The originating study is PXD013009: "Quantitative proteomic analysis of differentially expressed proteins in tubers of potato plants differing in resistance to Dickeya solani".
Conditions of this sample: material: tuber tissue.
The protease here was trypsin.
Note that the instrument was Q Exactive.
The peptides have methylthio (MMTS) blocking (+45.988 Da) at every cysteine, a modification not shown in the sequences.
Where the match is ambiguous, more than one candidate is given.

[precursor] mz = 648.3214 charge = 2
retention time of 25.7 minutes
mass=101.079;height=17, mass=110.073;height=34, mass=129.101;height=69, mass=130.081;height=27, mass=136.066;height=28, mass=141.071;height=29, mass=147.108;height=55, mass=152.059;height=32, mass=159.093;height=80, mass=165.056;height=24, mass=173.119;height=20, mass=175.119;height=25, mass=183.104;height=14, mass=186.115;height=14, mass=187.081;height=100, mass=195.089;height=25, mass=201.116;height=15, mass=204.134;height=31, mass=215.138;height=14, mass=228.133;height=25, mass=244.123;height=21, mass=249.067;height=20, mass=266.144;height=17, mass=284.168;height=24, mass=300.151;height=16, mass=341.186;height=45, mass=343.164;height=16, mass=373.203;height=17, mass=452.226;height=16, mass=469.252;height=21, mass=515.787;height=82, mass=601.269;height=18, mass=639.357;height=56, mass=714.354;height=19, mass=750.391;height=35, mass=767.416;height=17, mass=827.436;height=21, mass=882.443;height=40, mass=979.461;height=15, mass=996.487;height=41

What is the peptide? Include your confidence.
- GELNDQGLQGHK (almost certain)

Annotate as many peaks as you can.
110.073: imm(H), 129.101: y(1)-H2O, 343.164: int. LND, 452.226: y(4)-NH3, 469.252: y(4), 639.357: y(6), 750.391: y(7)-NH3, 767.416: y(7), 882.443: y(8), 979.461: y(9)-NH3, 996.487: y(9)

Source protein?
Low-temperature-induced 65 kDa protein (KY290_017985, A0ABQ7VCW0), residues 320 to 331.

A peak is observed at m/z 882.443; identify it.
m/z 882.443 is identified as y(8), representing the last 8 residues (DQGLQGHK), charge 1+.

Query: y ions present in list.
y4, y6, y7, y8 and y9.

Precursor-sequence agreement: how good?
Calculation gives m/z 648.3206, hence an error of +1.3 ppm.